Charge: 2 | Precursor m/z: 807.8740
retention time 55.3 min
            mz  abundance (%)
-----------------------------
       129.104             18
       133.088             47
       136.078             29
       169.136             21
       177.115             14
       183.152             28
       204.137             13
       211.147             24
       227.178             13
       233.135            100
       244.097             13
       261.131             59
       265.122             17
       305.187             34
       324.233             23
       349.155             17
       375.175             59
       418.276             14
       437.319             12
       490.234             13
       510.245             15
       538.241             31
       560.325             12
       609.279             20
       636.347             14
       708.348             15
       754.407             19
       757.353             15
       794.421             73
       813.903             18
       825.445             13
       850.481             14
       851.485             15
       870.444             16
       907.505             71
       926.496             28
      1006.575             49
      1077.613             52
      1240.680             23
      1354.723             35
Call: EYYDYIM(ox)NVFNK - 0.60
Precursor neutral mass: 1613.733 Da
Ions assigned: a2 (265.122) | imm(Y) (136.078)

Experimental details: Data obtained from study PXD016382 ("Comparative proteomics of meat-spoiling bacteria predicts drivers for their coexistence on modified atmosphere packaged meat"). The sample: material: bacterial cells; medium: meat simulation medium; time: exponential growth phase. Proteins were proteolysed with trypsin. For these measurements the instrument was Q Exactive HF-X and fragmentation was done by HCD.